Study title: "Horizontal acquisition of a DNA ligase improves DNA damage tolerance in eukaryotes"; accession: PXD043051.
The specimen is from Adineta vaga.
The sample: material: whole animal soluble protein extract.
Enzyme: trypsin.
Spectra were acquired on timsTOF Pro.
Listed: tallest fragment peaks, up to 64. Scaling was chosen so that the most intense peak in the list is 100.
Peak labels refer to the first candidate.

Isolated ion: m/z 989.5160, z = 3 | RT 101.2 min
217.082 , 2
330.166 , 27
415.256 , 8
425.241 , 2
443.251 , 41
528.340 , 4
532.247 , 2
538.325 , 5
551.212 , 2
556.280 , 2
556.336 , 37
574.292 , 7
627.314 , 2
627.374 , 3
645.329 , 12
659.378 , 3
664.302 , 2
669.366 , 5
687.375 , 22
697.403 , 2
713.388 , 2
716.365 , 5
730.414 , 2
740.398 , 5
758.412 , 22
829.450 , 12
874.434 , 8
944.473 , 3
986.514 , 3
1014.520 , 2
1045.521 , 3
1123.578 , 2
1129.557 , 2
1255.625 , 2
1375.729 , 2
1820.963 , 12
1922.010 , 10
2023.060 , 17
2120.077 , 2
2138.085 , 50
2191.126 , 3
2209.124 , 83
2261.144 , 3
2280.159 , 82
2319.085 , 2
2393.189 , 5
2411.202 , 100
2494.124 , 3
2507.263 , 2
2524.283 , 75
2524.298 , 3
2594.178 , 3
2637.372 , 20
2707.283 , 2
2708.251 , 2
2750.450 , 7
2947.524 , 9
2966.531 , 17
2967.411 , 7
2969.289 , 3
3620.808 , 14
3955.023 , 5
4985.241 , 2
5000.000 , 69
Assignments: 551.212 y4 | 664.302 y5 | 874.434 y7 | 1255.625 y10 | 1820.963 y15 | 1922.010 y16 | 2023.060 y17 | 2138.085 y18 | 2209.124 y19 | 2280.159 y20 | 2411.202 y21 | 2524.283 y22 | 2637.372 y23 | 2750.450 y24 | 1375.729 y24(2+) | 217.082 b2 | 330.166 b3 | 443.251 b4 | 556.336 b5 | 687.375 b6 | 758.412 b7 | 829.450 b8 | 944.473 b9 | 1045.521 b10 | 2120.077 y18-18 | 2191.126 y19-18 | 2393.189 y21-18 | 2507.263 y22-17 | 425.241 b4-18 | 538.325 b5-18 | 669.366 b6-18 | 740.398 b7-18 | 415.256 a4 | 528.340 a5 | 659.378 a6 | 730.414 a7 | 2966.531 parent
Rank 1: SELIIMAADTTPIEILMHLPLLC(cam)EDK (high)
Modified residues: carbamidomethylation on C23
Backbone bonds with an ion: 14 of 25
Order not shown by the fragments: S1-E2, P12-L16, M17-L19, P20-L21, C23-K26